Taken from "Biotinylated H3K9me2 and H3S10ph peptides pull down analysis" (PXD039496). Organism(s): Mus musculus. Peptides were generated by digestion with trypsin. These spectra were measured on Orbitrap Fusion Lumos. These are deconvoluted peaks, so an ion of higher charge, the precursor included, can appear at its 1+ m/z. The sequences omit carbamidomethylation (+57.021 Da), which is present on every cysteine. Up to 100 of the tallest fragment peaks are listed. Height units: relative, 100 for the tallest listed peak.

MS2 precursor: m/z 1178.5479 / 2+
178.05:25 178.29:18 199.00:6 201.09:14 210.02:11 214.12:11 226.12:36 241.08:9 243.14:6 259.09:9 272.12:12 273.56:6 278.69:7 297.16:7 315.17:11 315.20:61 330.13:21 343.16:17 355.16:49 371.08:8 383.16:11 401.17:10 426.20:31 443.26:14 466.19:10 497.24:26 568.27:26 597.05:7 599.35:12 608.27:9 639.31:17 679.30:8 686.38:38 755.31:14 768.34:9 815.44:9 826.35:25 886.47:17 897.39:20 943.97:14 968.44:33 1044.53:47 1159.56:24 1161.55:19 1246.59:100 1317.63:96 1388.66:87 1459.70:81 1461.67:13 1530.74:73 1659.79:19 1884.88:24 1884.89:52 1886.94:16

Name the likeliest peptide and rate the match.
- AAAEEPQEAAAASDGTAESGVQPAK (99%)

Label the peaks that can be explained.
201.09	AE internal
214.12	b3+
226.12	PQ internal
241.08	EE-H2O internal
259.09	EE internal
272.12	AAE internal
297.16	QPA internal
315.17	a4+
315.20	y3+
330.13	AEE internal
343.16	b4+
355.16	EPQ internal
401.17	AAEE internal
426.20	PQEA internal
443.26	y4+
497.24	PQEAA internal
568.27	PQEAAA internal
599.35	y6+
679.30	b7-H2O+
686.38	y7+
815.44	y8+
826.35	b8+
886.47	y9+
897.39	b9+
968.44	b10+
1044.53	y11+
1159.56	y12+
1246.59	y13+
1317.63	y14+
1388.66	y15+
1459.70	y16+
1530.74	y17+
1659.79	y18+
1884.89	y20+

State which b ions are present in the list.
b3, b4, b8, b9 and b10.